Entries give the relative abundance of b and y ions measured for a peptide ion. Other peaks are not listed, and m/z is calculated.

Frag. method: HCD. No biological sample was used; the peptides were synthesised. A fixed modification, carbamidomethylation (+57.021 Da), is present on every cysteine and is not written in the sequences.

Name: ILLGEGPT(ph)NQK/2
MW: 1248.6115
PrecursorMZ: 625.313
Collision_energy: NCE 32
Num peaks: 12
147.113 80 y1
227.175 999 b2
275.171 40 y2
340.259 50 b3
362.655 30 y6^2
389.214 150 y3
512.229 80 y9^2
667.281 30 y5
724.303 270 y6
910.367 539 y8
1023.451 370 y9
1136.535 40 y10

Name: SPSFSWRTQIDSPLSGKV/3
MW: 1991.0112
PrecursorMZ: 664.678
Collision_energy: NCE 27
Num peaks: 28
118.086 50 y1
185.092 390 b2
246.181 50 y2
272.124 170 b3
300.689 70 y6^2
303.203 80 y3
344.205 30 y7^2
390.235 90 y4
419.193 80 b4
503.319 30 y5
506.225 100 b5
539.259 100 b9^2
595.801 80 b10^2
600.372 130 y6
650.865 210 y12^2
653.315 140 b11^2
687.404 150 y7
696.831 70 b12^2
743.904 579 y13^2
787.420 759 y14^2
801.899 70 b14^2
802.430 220 y8
845.415 50 b15^2
860.954 490 y15^2
904.471 999 y16^2
915.515 80 y9
952.997 40 y17^2
1077.511 40 b9

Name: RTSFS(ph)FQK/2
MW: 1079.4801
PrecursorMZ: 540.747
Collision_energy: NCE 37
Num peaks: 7
147.113 999 y1
275.171 230 y2
330.131 60 b5^2
422.240 120 y3
492.257 849 b4
659.255 330 b5
934.382 80 b7

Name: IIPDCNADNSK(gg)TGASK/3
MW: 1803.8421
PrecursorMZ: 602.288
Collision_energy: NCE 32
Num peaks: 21
147.113 70 y1
227.175 260 b2
234.145 190 y2
305.182 60 y3
362.203 210 y4
396.714 40 y7^2
453.736 20 y8^2
463.251 370 y5
603.789 20 y11^2
683.804 120 y12^2
705.389 110 y6
741.318 80 y13^2
789.844 999 y14^2
792.421 140 y7
846.386 10 y15^2
906.464 140 y8
1021.491 170 y9
1092.528 110 y10
1206.571 70 y11
1366.602 30 y12
1481.629 40 y13

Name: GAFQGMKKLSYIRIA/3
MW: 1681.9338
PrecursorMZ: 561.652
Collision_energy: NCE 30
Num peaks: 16
129.066 108 b2
203.139 54 y2
276.134 351 b3
472.324 135 y4
481.268 135 b9^2
482.303 54 y8^2
546.350 108 y9^2
611.871 81 y10^2
635.388 243 y5
640.381 999 y11^2
704.411 378 y12^2
722.420 756 y6
777.945 567 y13^2
835.504 297 y7
848.445 135 b8
963.599 108 y8

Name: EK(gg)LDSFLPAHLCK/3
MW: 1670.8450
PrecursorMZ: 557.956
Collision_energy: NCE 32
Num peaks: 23
147.113 40 y1
279.147 50 y4^2
307.143 90 y2
314.665 20 y5^2
363.192 410 y6^2
372.188 50 b2
419.734 30 y7^2
420.228 120 y3
485.272 30 b3
536.784 10 y9^2
558.290 60 b9^2
594.298 30 y10^2
600.299 10 b4
628.324 110 y5
650.840 20 y11^2
687.331 50 b5
725.376 999 y6
834.399 170 b6
838.460 70 y7
947.483 30 b7
985.529 10 y8
1072.561 10 y9
1187.588 10 y10

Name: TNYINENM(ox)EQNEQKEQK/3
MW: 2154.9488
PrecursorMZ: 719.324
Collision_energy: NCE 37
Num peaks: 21
147.113 110 y1
216.098 999 b2
275.171 110 y2
379.161 220 b3
404.214 90 y3
492.245 10 b4
516.259 20 y8^2
532.309 130 y4
580.781 10 y9^2
654.298 30 y10^2
660.367 80 y5
711.320 40 y11^2
735.331 30 b6
775.841 20 y12^2
789.410 60 y6
832.863 30 y13^2
849.374 10 b7
889.405 20 y14^2
903.453 110 y7
1031.512 40 y8
1160.554 70 y9